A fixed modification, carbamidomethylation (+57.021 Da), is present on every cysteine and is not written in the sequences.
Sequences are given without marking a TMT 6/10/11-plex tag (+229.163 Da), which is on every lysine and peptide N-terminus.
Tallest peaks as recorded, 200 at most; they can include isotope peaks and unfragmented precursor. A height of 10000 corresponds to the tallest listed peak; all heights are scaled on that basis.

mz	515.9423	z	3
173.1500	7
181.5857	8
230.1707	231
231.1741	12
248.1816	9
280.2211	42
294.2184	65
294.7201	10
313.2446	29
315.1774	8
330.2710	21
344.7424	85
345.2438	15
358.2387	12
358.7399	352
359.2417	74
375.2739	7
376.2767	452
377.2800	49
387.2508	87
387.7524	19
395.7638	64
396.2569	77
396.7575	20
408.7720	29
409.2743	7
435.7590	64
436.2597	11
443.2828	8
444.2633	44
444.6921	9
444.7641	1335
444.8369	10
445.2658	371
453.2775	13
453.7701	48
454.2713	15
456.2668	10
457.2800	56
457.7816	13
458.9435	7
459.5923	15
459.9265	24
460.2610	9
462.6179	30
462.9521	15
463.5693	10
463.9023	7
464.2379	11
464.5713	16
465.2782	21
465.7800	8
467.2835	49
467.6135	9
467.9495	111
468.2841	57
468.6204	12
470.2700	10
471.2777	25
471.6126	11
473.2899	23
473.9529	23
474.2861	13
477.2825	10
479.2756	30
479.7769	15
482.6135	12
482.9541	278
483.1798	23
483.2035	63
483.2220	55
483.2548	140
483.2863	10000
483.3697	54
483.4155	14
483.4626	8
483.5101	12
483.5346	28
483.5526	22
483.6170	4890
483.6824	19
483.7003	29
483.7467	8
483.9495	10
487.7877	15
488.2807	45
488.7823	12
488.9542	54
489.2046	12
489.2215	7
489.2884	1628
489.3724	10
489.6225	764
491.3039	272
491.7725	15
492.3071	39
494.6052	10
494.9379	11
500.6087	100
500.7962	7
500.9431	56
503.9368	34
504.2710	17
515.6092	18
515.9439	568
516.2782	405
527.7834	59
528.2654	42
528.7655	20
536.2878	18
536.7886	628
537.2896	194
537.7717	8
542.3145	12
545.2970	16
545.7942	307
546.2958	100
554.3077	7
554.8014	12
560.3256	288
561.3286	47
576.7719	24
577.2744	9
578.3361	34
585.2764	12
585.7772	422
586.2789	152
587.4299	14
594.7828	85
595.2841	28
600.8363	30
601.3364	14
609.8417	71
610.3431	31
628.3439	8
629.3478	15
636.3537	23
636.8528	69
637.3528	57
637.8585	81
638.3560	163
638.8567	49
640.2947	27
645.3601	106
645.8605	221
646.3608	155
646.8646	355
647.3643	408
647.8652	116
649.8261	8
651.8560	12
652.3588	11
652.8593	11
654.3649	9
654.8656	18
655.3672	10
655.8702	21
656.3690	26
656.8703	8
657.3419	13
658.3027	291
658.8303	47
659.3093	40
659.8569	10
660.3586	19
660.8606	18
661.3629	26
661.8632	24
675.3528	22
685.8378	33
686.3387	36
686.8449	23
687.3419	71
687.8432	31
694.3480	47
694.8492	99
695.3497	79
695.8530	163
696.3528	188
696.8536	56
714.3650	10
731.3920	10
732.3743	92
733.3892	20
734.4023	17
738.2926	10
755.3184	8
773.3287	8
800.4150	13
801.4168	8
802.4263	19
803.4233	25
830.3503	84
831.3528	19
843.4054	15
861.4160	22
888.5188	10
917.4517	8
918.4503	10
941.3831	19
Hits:
  KEGDS[Phospho]DK [very strong, 98%]
Formula: C54[13C]12H112N12[15N]3O24P
Calculated monoisotopic mass: 1544.8056 Da
Bonds covered: 6 of 6
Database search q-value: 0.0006
Order not shown by the fragments: none
Identified fragments: 230.1707 [whole tag] | 231.1741 [whole tag 13C] | 294.2184 [b1++] | 294.7201 [b1++ 13C] | 358.7399 [b2++] | 359.2417 [b2++ 13C] | 376.2767 [y1] | 377.2800 [y1 13C] | 387.2508 [b3++] | 387.7524 [b3++ 13C] | 435.7590 [b4-H2O++] | 436.2597 [b4-H2O++ 13C] | 444.7641 [b4++] | 445.2658 [b4++ 13C] | 473.2899 [y2-H2O] | 479.2756 [b5-H3PO4++] | 479.7769 [b5-H3PO4++ 13C] | 483.2863 [prec-H3PO4+++] | 491.3039 [y2] | 492.3071 [y2 13C] | 515.9439 [prec+++] | 516.2782 [prec+++ 13C] | 528.2654 [b5++] | 528.7655 [b5++ 13C] | 536.7886 [b6-H3PO4++] | 537.2896 [b6-H3PO4++ 13C] | 560.3256 [y3-H3PO4] | 561.3286 [y3-H3PO4 13C] | 576.7719 [b6-H2O++] | 577.2744 [b6-H2O++ 13C] | 585.7772 [b6++] | 586.2789 [b6++ 13C] | 587.4299 [b1] | 640.2947 [y3-H2O] | 658.3027 [y3] | 659.3093 [y3 13C] | 675.3528 [y4-H3PO4] | 732.3743 [y5-H3PO4] | 755.3184 [y4-H2O] | 773.3287 [y4] | 830.3503 [y5] | 831.3528 [y5 13C] | 861.4160 [y6-H3PO4] | 888.5188 [b4] | 941.3831 [y6-H2O]

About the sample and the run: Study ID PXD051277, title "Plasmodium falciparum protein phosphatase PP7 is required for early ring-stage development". The sample analysed here came from Plasmodium falciparum 3D7. Experimental condition: strain: 3D7 DiCre PP7-HA:loxP; material: schizonts (saponin-lysed parasite pellet); medium: RPMI 1640 with Albumax II in human erythrocytes; extract: SMOAC phosphopeptide enrichment, basic reversed-phase fractionation; tmt channels: vehicle (DMSO) vs rapamycin-induced PP7 disruption, 5 each; fraction: fraction 4. The protein sample was treated with trypsin for digestion. Run on Orbitrap Eclipse, fragmented with CID.